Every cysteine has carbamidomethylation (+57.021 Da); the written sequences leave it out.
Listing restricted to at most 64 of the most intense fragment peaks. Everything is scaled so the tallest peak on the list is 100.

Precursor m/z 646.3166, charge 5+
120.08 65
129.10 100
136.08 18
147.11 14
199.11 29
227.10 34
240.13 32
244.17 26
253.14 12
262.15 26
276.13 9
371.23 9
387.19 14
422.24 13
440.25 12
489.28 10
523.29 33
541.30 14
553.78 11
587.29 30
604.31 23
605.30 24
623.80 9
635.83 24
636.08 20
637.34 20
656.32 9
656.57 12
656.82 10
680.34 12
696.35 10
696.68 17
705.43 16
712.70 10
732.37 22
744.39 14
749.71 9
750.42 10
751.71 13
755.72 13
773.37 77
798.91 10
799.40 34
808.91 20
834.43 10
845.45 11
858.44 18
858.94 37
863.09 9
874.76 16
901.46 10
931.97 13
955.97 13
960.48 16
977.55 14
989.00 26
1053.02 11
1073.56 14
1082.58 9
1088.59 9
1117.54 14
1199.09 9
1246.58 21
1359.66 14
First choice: EKISM[Oxidation]PEGSFQNFVEKIESEKPEESSPK as its M+1 isotope
Reliability: fairly confident
Modified residues: oxidation on M5 | Elemental formula: C140H220N34O51S | Intensity explained: 61% | Bond coverage: 16 of 27 | Measured neutral mass: 3226.547 Da (M+1 peak)
Fragment matches: 147.11 y1+; 244.17 y2+; 773.37 y7+; 387.19 y7++; 901.46 y8+; 1117.54 y10+; 1246.58 y11+; 623.80 y11++; 1359.66 y12+; 680.34 y12++; 744.39 y13++; 808.91 y14++; 858.44 y15++; 931.97 y16++; 989.00 y17++; 1053.02 y18++; 799.40 y21+++; 874.76 y23+++; 371.23 b3+; 605.30 b5+; 129.10 y1-H2O+; 240.13 b2-H2O+; 440.25 b4-H2O+; 541.30 b5-CH4SO+; 587.29 b5-H2O+; 199.11 internal-PE-CO; 227.10 internal-PE; 276.13 internal-FQ; 120.08 imm F; 858.94 y15++ 13C

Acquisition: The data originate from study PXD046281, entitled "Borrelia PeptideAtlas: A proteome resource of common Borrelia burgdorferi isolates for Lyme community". Derived from Borreliella burgdorferi.